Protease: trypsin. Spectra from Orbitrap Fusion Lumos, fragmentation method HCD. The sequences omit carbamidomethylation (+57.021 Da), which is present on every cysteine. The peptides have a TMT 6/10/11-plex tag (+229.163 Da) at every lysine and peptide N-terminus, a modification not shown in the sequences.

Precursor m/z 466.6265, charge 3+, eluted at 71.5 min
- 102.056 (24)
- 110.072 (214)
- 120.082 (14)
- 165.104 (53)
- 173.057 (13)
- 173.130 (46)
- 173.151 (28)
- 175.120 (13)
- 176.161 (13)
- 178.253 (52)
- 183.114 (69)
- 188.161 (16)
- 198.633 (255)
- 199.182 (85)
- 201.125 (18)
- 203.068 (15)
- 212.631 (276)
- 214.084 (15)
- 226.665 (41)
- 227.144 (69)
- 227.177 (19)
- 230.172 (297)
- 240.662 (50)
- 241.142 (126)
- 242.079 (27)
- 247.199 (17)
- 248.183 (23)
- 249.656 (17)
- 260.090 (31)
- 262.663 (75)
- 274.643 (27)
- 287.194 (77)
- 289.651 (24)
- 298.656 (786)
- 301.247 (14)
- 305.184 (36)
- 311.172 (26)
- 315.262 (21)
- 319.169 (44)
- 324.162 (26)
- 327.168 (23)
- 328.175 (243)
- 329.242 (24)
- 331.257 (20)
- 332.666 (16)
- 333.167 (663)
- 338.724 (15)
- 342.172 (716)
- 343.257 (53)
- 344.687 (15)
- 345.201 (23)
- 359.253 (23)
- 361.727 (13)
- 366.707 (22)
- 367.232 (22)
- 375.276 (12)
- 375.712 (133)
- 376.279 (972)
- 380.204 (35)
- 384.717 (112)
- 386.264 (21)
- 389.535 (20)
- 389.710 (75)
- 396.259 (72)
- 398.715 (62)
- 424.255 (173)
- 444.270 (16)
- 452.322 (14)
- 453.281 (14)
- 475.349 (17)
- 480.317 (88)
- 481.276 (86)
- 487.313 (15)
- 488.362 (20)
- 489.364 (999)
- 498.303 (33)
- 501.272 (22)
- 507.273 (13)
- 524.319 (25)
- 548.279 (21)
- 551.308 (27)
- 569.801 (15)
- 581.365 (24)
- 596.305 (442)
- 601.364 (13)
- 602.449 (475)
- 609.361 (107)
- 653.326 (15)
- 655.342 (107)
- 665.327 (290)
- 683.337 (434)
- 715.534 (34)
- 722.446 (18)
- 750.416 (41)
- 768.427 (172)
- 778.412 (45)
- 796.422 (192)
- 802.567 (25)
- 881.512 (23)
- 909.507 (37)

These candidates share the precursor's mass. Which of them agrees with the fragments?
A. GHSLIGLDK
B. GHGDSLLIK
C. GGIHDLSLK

Option B.

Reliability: 99%
Peak labels: imm(H) = 110.072 | int. GD = 173.057 | int. SL-CO = 173.130 | int. SL-H2O = 183.114 | int. LL-CO = 199.182 | int. SL = 201.125 | int. DS = 203.068 | b2^2+ = 212.631 | int. LL = 227.177 | cleaved tag = 230.172 | b3^2+ = 241.142 | int. GDS-H2O = 242.079 | int. GDS = 260.090 | b1 = 287.194 | b4-H2O^2+ = 289.651 | b4^2+ = 298.656 | b5-H2O^2+ = 333.167 | b5^2+ = 342.172 | y1-NH3 = 359.253 | y1 = 376.279 | b6-H2O^2+ = 389.710 | a2 = 396.259 | b6^2+ = 398.715 | b2 = 424.255 | a3 = 453.281 | b3 = 481.276 | y2 = 489.364 | b4 = 596.305 | y3 = 602.449 | a5 = 655.342 | b5-H2O = 665.327 | b5 = 683.337 | y4 = 715.534 | a6 = 768.427 | b6-H2O = 778.412 | b6 = 796.422 | y5 = 802.567 | a7 = 881.512 | b7 = 909.507